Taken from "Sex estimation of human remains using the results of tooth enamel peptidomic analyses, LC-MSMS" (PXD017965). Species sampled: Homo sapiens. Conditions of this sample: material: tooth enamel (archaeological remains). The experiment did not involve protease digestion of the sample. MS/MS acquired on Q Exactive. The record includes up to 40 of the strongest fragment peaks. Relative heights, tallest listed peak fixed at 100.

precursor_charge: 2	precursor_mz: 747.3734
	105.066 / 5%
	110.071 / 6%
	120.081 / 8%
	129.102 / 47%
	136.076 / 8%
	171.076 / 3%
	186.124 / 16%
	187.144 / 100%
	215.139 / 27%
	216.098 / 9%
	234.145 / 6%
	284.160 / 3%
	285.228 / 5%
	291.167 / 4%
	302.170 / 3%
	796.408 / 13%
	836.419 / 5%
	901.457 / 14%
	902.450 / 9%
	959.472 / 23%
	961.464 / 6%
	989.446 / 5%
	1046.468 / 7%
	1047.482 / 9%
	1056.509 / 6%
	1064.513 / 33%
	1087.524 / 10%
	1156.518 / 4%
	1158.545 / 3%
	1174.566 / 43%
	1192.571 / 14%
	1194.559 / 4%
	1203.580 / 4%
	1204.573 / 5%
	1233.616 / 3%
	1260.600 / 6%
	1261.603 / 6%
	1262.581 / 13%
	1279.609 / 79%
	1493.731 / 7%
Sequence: TLSQYSRYGFGKS
Confidence: 0.99
Formula: C67H100N18O21; Monoisotopic mass: 1492.7310 Da; Precursor error: +0.8 ppm; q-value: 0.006; Observed mass: 1492.732 Da; Order not shown by the fragments: T1-L2, S6-R7, Y8-G9, K12-S13
Explained peaks: 120.081 = imm. F; 136.076 = imm. Y; 186.124 = GK internal; 187.144 = a2; 215.139 = b2; 216.098 = SQ internal; 234.145 = y2; 284.160 = b3-H2O; 291.167 = y3; 302.170 = b3; 796.408 = y7-H2O; 836.419 = b7; 901.457 = y8; 1047.482 = y9-NH3; 1056.509 = b9; 1064.513 = y9; 1174.566 = y10-H2O; 1192.571 = y10; 1203.580 = b10; 1204.573 = b10 isotope; 1260.600 = b11; 1261.603 = y11-H2O; 1262.581 = y11-NH3; 1279.609 = y11; 1493.731 = p